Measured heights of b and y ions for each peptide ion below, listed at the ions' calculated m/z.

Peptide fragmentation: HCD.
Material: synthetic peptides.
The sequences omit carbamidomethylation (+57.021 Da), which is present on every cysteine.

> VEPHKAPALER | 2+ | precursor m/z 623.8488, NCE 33
175.119 8 y1
229.118 8 b2
304.162 1 y2
326.171 1 b3
392.737 2 y7(2+)
417.246 1 y3
461.267 40 y8(2+)
463.230 3 b4
488.283 1 y4
509.793 100 y9(2+)
574.315 4 y10(2+)
585.336 29 y5
591.325 3 b5
656.373 44 y6
662.362 3 b6
784.468 49 y7
921.526 9 y8
1018.579 11 y9
1072.579 1 b10

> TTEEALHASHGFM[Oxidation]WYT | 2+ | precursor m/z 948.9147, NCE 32
203.103 16 b2
461.188 11 b4
532.225 11 b5
567.762 28 b11(2+)
641.297 26 b12(2+)
645.309 11 b6
683.306 15 y11(2+)
714.814 100 b13(2+)
782.368 17 b7
853.405 15 b8
940.437 10 b9
1077.496 10 b10
1134.517 9 b11
1252.520 9 y10
1281.586 18 b12
1428.621 12 b13

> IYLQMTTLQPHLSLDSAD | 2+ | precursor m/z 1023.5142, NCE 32
277.155 100 b2
390.239 24 b3
649.338 14 b5
750.385 13 b6
857.400 17 y8
954.453 97 y9
1195.595 13 y11
1296.643 29 y12
1397.691 43 y13
1528.731 28 y14

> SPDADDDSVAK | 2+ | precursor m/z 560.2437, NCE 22
147.113 8 y1
185.092 27 b2
218.150 7 y2
300.119 32 b3
371.156 20 b4
404.250 5 y4
468.201 6 y9(2+)
516.728 100 y10(2+)
519.277 6 y5
634.304 6 y6
716.237 6 b7
749.331 50 y7
820.368 35 y8
935.395 64 y9
973.375 7 b10

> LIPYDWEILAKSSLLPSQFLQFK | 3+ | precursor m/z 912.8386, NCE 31
147.113 10 y1
227.175 36 b2
294.181 14 y2
422.240 11 y3
487.292 7 b4
497.771 27 y8(2+)
535.324 8 y4
554.313 4 y9(2+)
682.392 9 y5
797.454 7 y14(2+)
810.451 8 y6
815.448 5 b14(2+)
897.483 12 y7
917.440 17 b7
994.536 100 y8
1107.620 23 y9
1125.612 6 y19(2+)
1255.670 10 y21(2+)
1307.736 6 y11
1394.768 14 y12
1516.805 8 b13
1706.984 5 y15

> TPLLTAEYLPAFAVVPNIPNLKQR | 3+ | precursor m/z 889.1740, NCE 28
175.119 4 y1
199.108 3 b2
312.192 15 b3
425.276 11 b4
526.324 4 b5
540.320 40 y9(2+)
589.854 11 y10(2+)
597.361 5 b6
726.403 5 b7
755.452 19 y6
832.486 17 y15(2+)
970.559 7 y17(2+)
982.579 3 y8
1002.551 24 b9
1035.081 6 y18(2+)
1070.599 9 y19(2+)
1079.632 100 y9
1121.123 15 y20(2+)
1170.641 13 b11
1177.665 5 y21(2+)
1178.700 18 y10
1277.769 6 y11
1388.746 6 b13
1495.874 5 y13
1663.964 5 y15

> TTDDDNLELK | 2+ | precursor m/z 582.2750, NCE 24
147.113 12 y1
203.103 73 b2
260.197 15 y2
318.130 6 b3
389.239 10 y3
433.157 5 b4
481.227 3 y8(2+)
502.324 4 y4
531.751 25 y9(2+)
548.183 2 b5
616.366 6 y5
731.393 10 y6
846.420 20 y7
904.353 3 b8
961.447 100 y8
1017.437 2 b9
1062.495 10 y9

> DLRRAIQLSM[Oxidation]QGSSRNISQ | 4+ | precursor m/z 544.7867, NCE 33
147.076 100 y1
229.118 3 b2
234.108 37 y2
271.164 2 b4(2+)
285.172 1 b7(3+)
306.682 1 b5(2+)
347.193 1 y3
351.877 3 b9(3+)
363.224 2 b6(2+)
396.204 1 y7(2+)
400.889 2 b10(3+)
427.254 15 b7(2+)
443.575 1 b11(3+)
462.582 7 b12(3+)
483.796 14 b8(2+)
491.593 1 b13(3+)
527.312 28 b9(2+)
572.637 13 b15(3+)
600.830 35 b10(2+)
610.651 53 b16(3+)
617.337 4 y5
648.346 23 b17(3+)
664.859 4 b11(2+)
677.357 42 b18(3+)
693.370 4 b12(2+)
704.369 12 y6
791.401 11 y7
848.422 8 y8
915.474 1 b16(2+)
976.481 1 y9

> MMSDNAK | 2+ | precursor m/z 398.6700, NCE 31
147.113 33 y1
218.150 14 y2
332.193 18 y3
447.220 4 y4
534.252 100 y5
665.292 83 y6

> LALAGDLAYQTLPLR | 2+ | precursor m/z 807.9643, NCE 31
175.119 31 y1
185.128 93 b2
298.213 70 b3
369.250 16 b4
385.256 81 y3
498.340 13 y4
541.298 32 b6
599.388 20 y5
727.446 26 y6
890.509 70 y7
961.547 77 y8
1074.631 46 y9
1189.658 32 y10
1246.679 100 y11
1317.716 71 y12

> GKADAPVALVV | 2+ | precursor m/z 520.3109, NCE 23
118.086 7 y1
186.124 2 b2
217.155 27 y2
257.161 1 b3
320.177 1 b7(2+)
330.239 1 y3
355.695 13 b8(2+)
372.188 1 b4
401.276 1 y4
412.237 46 b9(2+)
443.225 6 b5
461.771 23 b10(2+)
500.344 1 y5
540.278 1 b6
597.397 2 y6
639.346 5 b7
668.434 1 y7
710.383 36 b8
823.467 100 b9
854.498 1 y9
922.536 15 b10

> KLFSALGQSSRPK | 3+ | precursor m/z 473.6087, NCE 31
147.113 19 y1
242.186 7 b2
244.166 12 y2
287.669 12 y5(2+)
351.698 5 y6(2+)
380.209 23 y7(2+)
389.255 9 b3
400.267 5 y3
436.751 12 y8(2+)
472.270 10 y9(2+)
476.287 4 b4
487.299 27 y4
515.786 17 y10(2+)
547.324 74 b5
574.331 100 y5
588.330 3 b11(2+)
589.320 47 y11(2+)
636.857 4 b12(2+)
645.862 31 y12(2+)
660.408 24 b6
702.389 23 y6
717.429 16 b7
759.411 61 y7
845.488 4 b8
872.495 9 y8
943.532 4 y9
1030.564 7 y10

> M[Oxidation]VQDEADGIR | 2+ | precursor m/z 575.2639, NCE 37
175.119 23 y1
247.111 15 b2
266.148 1 y5(2+)
288.203 2 y2
345.224 100 y3
375.170 8 b3
452.212 1 y8(2+)
460.251 13 y4
490.197 2 b4
531.289 27 y5
619.239 1 b5
660.331 30 y6
775.358 35 y7
903.417 40 y8
1002.485 7 y9